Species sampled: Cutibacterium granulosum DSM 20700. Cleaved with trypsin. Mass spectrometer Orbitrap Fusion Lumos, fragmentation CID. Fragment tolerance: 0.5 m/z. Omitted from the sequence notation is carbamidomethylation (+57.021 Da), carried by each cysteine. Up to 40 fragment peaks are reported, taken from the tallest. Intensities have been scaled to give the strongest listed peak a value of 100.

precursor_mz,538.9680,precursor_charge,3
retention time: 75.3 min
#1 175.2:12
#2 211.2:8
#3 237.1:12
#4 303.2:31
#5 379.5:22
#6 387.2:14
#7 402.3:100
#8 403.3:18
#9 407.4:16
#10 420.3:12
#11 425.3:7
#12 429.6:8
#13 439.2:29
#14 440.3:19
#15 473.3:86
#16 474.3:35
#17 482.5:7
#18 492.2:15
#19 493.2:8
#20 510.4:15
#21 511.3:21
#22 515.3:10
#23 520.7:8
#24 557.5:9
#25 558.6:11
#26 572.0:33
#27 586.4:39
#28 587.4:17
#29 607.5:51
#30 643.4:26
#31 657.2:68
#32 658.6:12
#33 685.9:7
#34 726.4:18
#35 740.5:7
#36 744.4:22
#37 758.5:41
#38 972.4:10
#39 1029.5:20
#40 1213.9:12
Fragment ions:
ion	m/z
y1	175.2
y2	303.2
y3	402.3
y5	586.4
y6	643.4
y7	758.5
y7++	379.5
y13++	685.9
b7	744.4
b8++	429.6
b9	972.4
b12++	607.5
b13++	657.2
y7-H2O	740.5
b7-H2O	726.4
b8-H2O++	420.3
y4++ or b4++	237.1
y4 or b4	473.3
y10++ or b10++	515.3
y11++ or b11++	572.0
b10 or y10	1029.5
y3 M+1	403.3
y5 M+1	587.4
Top candidate: MLDLIASIDGLAVQR 99%
Modifications: none
Formula: C70H123N19O22S
Precursor mass error: +0.7 ppm
Intensity explained: 73%
Bonds covered: 8 of 14
Protein: NAD kinase (ppnK, U1F190)
Protein's organism: Cutibacterium granulosum
Measured neutral mass: 1613.882 Da
Residues whose order the peaks leave open: M1-L2, D3-S7, L11-A12